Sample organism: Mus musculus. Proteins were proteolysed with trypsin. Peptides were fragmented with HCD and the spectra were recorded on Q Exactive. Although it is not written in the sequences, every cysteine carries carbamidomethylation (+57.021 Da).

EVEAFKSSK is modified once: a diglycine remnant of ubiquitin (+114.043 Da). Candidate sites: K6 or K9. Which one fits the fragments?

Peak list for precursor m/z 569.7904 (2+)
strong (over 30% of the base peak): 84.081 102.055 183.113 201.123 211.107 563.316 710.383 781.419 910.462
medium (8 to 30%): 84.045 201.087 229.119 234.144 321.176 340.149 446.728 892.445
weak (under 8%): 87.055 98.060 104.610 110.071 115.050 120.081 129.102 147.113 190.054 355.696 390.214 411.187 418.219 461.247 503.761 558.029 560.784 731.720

Agreement with y1 at 147.113, y2 at 234.144 and y3 at 321.176 is found for K6 but not for K9. The modification sits at K6, so the peptide is EVEAFK[+114.0429]SSK.

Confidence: very strong
Fragment matches:
84.045: immonium E-H2O
84.081: immonium K-NH3
102.055: a1
120.081: immonium F
129.102: y1-H2O
147.113: y1
201.087: internal-EA
201.123: a2
211.107: b2-H2O
229.119: b2
234.144: y2
321.176: y3
340.149: b3-H2O
355.696: y5^2
390.214: internal-FK[+114.0429]
411.187: b4-H2O
446.728: y7-H2O^2
461.247: internal-AFK[+114.0429]
560.784: p-H2O^2
563.316: y4
710.383: y5
781.419: y6
892.445: y7-H2O
910.462: y7